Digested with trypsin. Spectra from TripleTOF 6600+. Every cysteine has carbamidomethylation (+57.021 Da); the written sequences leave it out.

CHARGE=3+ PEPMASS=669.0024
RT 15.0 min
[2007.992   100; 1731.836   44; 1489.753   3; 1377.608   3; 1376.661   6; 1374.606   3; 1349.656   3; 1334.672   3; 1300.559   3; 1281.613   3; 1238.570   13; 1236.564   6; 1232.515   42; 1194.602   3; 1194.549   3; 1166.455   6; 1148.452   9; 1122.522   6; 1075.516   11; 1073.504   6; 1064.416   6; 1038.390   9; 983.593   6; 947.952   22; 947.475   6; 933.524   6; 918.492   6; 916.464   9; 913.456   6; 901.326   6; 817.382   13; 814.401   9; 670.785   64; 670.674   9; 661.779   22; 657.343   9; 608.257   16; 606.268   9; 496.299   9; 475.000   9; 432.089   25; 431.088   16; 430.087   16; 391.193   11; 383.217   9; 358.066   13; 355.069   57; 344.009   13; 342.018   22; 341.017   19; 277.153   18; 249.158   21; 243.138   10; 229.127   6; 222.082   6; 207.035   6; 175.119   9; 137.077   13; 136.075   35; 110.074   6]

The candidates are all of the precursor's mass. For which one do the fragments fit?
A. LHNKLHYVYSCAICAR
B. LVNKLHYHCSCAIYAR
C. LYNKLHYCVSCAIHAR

Answer: C, LYNKLHYCVSCAIHAR. Tally of matched b and y ions: 1 for A, 2 for B and 9 for C.

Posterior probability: 99%
Peak annotations: 110.074 -> imm(H) | 136.075 -> imm(Y) | 175.119 -> y1 | 229.127 -> y2-NH3 | 249.158 -> a2 | 277.153 -> b2 | 383.217 -> y3 | 391.193 -> b3 | 496.299 -> y4 | 814.401 -> y7 | 913.456 -> y8 | 1073.504 -> y9 | 1075.516 -> b8-NH3 | 1236.564 -> y10